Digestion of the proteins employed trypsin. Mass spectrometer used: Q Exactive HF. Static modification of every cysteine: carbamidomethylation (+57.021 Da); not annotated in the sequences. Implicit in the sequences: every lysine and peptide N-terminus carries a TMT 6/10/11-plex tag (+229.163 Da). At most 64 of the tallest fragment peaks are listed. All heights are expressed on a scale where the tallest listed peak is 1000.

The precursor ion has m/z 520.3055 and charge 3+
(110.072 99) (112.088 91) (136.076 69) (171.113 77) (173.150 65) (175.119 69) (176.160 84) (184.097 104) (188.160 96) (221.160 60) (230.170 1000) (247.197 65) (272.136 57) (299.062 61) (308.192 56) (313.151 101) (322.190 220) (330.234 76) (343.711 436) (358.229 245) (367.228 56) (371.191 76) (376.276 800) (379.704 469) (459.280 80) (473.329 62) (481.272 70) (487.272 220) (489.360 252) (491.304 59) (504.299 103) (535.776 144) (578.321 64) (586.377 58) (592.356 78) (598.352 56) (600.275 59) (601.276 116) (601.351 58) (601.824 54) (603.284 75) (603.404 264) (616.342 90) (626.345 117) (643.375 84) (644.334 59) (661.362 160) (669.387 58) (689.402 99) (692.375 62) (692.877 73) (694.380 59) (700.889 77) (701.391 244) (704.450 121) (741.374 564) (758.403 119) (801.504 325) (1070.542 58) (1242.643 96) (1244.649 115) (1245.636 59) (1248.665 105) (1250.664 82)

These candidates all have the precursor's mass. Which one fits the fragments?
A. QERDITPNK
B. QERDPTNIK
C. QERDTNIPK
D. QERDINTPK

Final answer: B, QERDPTNIK.

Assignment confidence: 99%
Identified fragments: 230.170 -> whole tag, 376.276 -> y1, 741.374 -> b4-NH3, 379.704 -> b4++, 801.504 -> y5, 603.404 -> y3, 489.360 -> y2, 358.229 -> b1, 322.190 -> b3++, 487.272 -> b2, 535.776 -> b7++, 704.450 -> y4, 758.403 -> b4, 626.345 -> b3-NH3, 313.151 -> int(PTN), 112.088 -> imm. R-NH3, 643.375 -> b3, 459.280 -> a2, 330.234 -> a1, 371.191 -> b4-NH3++, 586.377 -> y3-NH3, 1070.542 -> b7, 272.136 -> int(RD)